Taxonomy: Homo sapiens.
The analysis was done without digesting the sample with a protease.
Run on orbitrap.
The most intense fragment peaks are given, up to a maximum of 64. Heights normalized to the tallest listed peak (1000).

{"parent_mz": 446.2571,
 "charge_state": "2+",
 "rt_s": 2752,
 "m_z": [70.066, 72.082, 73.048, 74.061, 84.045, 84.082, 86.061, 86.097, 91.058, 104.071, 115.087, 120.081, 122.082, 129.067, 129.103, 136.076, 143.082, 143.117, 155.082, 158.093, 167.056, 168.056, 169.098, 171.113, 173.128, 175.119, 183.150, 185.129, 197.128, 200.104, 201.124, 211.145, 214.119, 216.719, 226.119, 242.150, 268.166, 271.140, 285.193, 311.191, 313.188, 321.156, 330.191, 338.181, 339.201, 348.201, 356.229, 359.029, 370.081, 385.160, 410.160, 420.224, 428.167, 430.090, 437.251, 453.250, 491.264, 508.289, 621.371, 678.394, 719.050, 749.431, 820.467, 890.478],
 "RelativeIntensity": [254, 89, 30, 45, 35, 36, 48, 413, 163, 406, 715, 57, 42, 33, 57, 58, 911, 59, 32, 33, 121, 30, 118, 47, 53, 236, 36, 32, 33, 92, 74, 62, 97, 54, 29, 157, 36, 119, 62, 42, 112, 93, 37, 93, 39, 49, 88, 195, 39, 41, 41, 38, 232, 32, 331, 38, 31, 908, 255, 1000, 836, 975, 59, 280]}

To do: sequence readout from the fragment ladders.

A neutral mass of 890.500 Da follows from the precursor at m/z 446.2571 with charge 2+.

In the y series, reading runs from the C-terminus and begins at water plus a proton (19.018):
y1 175.119: +156.101 = R
y2 338.181: +163.062 = Y
y3 437.251: +99.070 = V
y4 508.289: +71.038 = A
y5 621.371: +113.082 = L/I
y6 678.394: +57.023 = G
y7 749.431: +71.037 = A
y8 820.467: +71.036 = A
From the end of the y ladder to the whole peptide (MH+): 71.04 = A

Reading the b ions from the N-terminus, with a proton (1.007) as the start:
b2 143.082: +142.075 = tentatively A + A
b3 214.119: +71.037 = A
b4 271.140: +57.021 = G

Match: AAAGLAVYR, calculated mass 890.497 Da. The mass differences alone cannot distinguish L from I.

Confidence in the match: 99%
Identified fragments: imm V 72.082; imm L/I 86.097; a2 115.087; AG internal 129.067; imm Y 136.076; b2 143.082; GL-CO internal 143.117; y1-NH3 158.093; GL internal 171.113; y1 175.119; LA internal 185.129; AAG internal 200.104; b3 214.119; AGL internal 242.150; b4 271.140; y5++ 311.191; AAGL internal 313.188; y2-NH3 321.156; y2 338.181; y3-NH3 420.224; y3 437.251; y4-NH3 491.264; y4 508.289; y5 621.371; y6 678.394; y7 749.431; y8 820.467